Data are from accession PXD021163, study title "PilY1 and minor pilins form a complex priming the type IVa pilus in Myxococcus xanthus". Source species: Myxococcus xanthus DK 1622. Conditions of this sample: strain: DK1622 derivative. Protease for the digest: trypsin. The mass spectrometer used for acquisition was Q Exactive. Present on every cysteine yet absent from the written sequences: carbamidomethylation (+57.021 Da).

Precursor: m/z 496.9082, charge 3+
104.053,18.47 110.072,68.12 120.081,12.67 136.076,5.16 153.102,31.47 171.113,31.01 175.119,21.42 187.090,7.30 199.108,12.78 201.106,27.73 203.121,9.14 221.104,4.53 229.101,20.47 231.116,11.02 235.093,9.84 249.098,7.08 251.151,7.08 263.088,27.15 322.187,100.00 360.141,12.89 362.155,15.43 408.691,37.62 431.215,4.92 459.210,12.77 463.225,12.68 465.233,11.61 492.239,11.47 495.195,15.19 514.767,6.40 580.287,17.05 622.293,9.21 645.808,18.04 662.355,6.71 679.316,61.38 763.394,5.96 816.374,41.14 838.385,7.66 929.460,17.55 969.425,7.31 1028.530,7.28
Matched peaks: 175.119 y1+ +R, 322.187 y2+ +F, 622.293 y5+ +GQD, 679.316 y6+ +G, 816.374 y7+ +H, 408.691 y7++, 929.460 y8+ +I, 465.233 y8++, 1028.530 y9+ +V, 514.767 y9++, 580.287 y10++ +M, 645.808 y11++ +M, 463.225 y12+++ +P, 199.108 b2+ +TP, 171.113 a2+, 201.106 int(PM-CO), 203.121 int(MV-CO), 229.101 int(PM), 231.116 int(MV), 235.093 int(MM-CO), 251.151 int(IH), 263.088 int(MM), 360.141 int(PMM), 362.155 int(MMV), 459.210 int(PMMV), 104.053 imm(M), 110.072 imm(H), 120.081 imm(F)
Putative IDs:
* TPMMVIHGGQDFR: 0.99
Chemical formula: C64H101N19O18S2
Monoisotopic mass: 1487.7013 Da
Precursor error: +1.0 ppm
Matched intensity: 85%
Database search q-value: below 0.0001
Protein's organism: Myxococcus xanthus
Measured neutral mass: 1487.703 Da
Order not shown by the fragments: G9-D11